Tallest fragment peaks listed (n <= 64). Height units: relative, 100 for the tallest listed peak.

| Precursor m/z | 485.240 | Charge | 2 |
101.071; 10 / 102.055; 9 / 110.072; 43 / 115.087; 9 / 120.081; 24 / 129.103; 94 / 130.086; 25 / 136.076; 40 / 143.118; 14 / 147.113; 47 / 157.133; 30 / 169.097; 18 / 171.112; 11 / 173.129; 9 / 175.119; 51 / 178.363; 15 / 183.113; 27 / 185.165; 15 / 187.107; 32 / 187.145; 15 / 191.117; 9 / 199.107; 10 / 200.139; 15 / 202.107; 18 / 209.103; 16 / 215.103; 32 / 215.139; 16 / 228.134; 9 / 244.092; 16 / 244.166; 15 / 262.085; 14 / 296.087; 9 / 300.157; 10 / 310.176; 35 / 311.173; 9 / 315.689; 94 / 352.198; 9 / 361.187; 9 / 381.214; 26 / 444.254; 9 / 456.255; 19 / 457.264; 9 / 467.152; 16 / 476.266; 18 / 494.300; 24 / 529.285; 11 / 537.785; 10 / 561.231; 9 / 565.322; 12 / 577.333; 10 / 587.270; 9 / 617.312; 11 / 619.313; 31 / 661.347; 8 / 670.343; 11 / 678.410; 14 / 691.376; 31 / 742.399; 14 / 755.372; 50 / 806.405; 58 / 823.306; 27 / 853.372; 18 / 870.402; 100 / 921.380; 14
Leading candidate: VDNM(ox)LAYK - 99%
Modified residues: oxidation on M4
Elemental formula: C42H68N10O14S
Calculated mass: 968.4637 Da
Explained intensity: 43%
Cleavages seen: 6 of 7
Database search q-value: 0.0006
Source protein: Outer membrane protein U (ompU, P0C6Q6)
Position in protein: 156-163
Neutral mass: 968.465 Da
Order not fixed by the main ion series: N3-M4
Fragment assignments:
870.402  y7
129.103  y1-H2O
806.405  y7-CH4SO
755.372  y6
147.113  y1
136.076  Imm-Y
310.176  y2
187.107  a2
215.103  b2
691.376  y6-CH4SO
381.214  y3
130.086  y1-NH3
494.300  y4
853.372  y7-NH3
577.333  y5-CH4SO

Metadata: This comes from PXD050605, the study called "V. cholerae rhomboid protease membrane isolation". The sample material stems from Vibrio cholerae O1 biovar El Tor str. N16961. Sample conditions: strain: N16961; material: membrane fraction; fraction: gel band 10. The peptides result from digestion with trypsin. Measurements were performed with Orbitrap Fusion Lumos as the instrument.